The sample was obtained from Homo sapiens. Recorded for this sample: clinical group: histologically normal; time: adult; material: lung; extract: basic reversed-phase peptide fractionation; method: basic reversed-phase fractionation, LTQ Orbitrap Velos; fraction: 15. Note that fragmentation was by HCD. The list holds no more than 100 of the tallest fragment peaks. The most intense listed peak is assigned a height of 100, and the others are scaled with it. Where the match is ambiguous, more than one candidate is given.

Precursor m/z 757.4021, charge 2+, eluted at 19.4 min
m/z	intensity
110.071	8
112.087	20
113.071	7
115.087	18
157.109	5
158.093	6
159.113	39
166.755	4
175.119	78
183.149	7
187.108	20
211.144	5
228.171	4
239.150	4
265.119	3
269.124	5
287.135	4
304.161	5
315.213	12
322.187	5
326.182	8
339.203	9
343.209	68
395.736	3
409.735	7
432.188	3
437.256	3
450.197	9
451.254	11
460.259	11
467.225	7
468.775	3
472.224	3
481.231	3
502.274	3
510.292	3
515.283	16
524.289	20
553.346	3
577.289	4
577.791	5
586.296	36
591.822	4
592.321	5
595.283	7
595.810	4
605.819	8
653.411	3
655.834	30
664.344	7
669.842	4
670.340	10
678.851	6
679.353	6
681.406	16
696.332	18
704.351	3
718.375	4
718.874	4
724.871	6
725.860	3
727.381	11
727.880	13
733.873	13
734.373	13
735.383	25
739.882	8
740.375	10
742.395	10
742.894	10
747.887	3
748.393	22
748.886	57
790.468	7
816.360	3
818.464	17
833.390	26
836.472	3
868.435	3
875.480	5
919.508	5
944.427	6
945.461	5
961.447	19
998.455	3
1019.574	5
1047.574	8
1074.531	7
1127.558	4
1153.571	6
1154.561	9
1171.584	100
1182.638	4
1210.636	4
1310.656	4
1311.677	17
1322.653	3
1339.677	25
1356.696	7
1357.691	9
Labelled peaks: 1171.58 y9 | 175.12 y1 | 343.21 b3 | 748.89 prec-NH3++ | 159.11 a2 | 586.30 y9++ | 655.83 y10-NH3++ | 833.39 y6 | 1339.68 b11 | 748.39 prec-H2O++ | 187.11 b2 | 524.29 b9++ | 112.09 Imm-R-NH3 | 961.45 y7 | 696.33 y5 | 818.46 b7 | 1311.68 a11 | 681.41 b6 | 515.28 b9-H2O++ | 315.21 a3 | 460.26 b8++ | 451.25 b8-H2O++ | 670.34 b11++ | 1154.56 y9-NH3 | 450.20 y3-NH3 | 339.20 int(PLQ) | 1047.57 b9 | 110.07 Imm-H | 605.82 b10++ | 326.18 b3-NH3 | 790.47 a7 | 595.28 y4 | 664.34 y10++ | 183.15 int(PL-CO) | 467.23 y3 | 1074.53 y8 | 409.74 b7++ | 158.09 y1-NH3 | 1153.57 y9-H2O | 944.43 y7-NH3 | 919.51 b8 | 211.14 int(PL) | 157.11 y1-H2O | 1019.57 a9 | 577.79 y9-H2O++ 13C | 304.16 y2 | 577.29 y9-H2O++ | 1310.66 y10-NH3 | 287.14 y2-NH3 | 1182.64 a10 | 1210.64 b10 | 553.35 b5 | 472.22 y7-H2O++ | 816.36 y6-NH3 | 1322.65 b11-NH3 | 481.23 y7++ | 653.41 a6
Call: SVRPLQHTQYER (prob. 0.99)
PTMs: none; Calculated mass: 1512.7797 Da; Share of listed intensity explained: 77%; From protein: Dolichyl-diphosphooligosaccharide--protein glycosyltransferase 48 kDa subunit (DDOST, P39656); Species: Homo sapiens; Observed mass: 1512.790 Da; Order not fixed by the main ion series: S1-V2